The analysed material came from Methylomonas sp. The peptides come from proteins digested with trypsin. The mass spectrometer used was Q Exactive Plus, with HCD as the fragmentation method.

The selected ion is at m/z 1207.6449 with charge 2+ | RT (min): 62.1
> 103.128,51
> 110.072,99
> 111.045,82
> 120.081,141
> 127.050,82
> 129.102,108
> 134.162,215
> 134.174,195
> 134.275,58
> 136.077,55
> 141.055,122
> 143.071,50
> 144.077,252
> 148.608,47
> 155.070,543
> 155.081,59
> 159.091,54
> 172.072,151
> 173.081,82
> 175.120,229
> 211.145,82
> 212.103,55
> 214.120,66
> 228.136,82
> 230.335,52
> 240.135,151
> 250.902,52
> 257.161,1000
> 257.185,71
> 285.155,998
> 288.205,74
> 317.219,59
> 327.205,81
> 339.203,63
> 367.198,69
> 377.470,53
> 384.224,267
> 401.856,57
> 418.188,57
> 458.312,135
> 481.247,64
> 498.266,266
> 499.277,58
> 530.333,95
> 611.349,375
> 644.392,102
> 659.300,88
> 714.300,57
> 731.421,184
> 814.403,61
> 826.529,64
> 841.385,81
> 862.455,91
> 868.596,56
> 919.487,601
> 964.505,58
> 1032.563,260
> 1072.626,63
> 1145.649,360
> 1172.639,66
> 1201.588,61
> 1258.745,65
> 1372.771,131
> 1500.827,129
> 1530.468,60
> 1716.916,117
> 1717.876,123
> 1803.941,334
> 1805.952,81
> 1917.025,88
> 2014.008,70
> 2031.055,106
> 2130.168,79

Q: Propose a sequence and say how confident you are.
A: [Carbamidomethyl]-NIVNISSEQNILLGMSWGLLR (high)

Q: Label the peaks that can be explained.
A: [(144.08, "a1"), (159.09, "immonium W"), (172.07, "b1"), (175.12, "y1"), (214.12, "internal-VN"), (228.14, "internal-NI"), (257.16, "a2"), (285.16, "b2"), (288.21, "y2"), (327.21, "internal-IVN"), (367.20, "b3-NH3"), (384.22, "b3"), (458.31, "y4"), (481.25, "b4-NH3"), (498.27, "b4"), (611.35, "b5"), (644.39, "y5"), (731.42, "y6"), (862.46, "y7"), (919.49, "y8"), (1032.56, "y9"), (1145.65, "y10"), (1258.75, "y11"), (1372.77, "y12"), (1500.83, "y13"), (1716.92, "y15"), (1803.94, "y16"), (1917.03, "y17"), (2014.01, "b18"), (2031.06, "y18"), (2130.17, "y19")]

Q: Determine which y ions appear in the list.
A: y1, y2, y4, y5, y6, y7, y8, y9, y10, y11, y12, y13, y15, y16, y17, y18 and y19.

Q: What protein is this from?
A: Exosortase (A1507_03605, A0A177N072, Methylomonas koyamae), residues 54 to 74.